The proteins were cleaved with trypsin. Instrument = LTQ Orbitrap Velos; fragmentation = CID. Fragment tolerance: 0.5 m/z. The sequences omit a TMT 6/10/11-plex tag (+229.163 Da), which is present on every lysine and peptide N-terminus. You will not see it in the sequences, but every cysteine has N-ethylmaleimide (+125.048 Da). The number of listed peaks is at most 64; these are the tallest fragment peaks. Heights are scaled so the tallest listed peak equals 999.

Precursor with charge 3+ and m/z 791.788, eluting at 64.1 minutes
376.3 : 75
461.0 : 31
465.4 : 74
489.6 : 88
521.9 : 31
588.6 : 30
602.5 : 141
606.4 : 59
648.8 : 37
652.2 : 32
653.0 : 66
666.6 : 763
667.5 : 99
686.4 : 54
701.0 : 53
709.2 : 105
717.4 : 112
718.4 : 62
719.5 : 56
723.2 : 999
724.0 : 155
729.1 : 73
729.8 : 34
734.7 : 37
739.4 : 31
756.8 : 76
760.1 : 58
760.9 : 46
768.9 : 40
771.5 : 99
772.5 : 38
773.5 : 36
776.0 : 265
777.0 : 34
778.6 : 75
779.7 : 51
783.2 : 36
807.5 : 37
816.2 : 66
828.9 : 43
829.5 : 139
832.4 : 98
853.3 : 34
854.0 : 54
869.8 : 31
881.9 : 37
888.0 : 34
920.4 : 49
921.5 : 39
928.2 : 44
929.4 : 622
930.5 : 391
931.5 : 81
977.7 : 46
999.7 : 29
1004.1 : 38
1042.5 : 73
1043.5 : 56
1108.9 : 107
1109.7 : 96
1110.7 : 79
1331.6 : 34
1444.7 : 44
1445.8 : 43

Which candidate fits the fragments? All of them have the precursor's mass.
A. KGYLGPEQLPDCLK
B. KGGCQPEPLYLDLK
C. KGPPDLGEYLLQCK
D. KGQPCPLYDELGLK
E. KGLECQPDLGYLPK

Pick A, KGYLGPEQLPDCLK. Matched b and y ion counts: 20 for A, 10 for B, 2 for C, 5 for D and 2 for E.

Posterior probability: 0.99
Labelled peaks: y1+ 376.3, b5++ 489.6, y6++ 521.9, b7++ 602.5, b8++ 666.6, y3+ 717.4, b9++ 723.2, b10++ 771.5, b3+ 807.5, b11++ 828.9, y4+ 832.4, y5+ 929.4, y5+ isotope 930.5, b5+ 977.7, b13++ 999.7, y6+ 1042.5, y6+ isotope 1043.5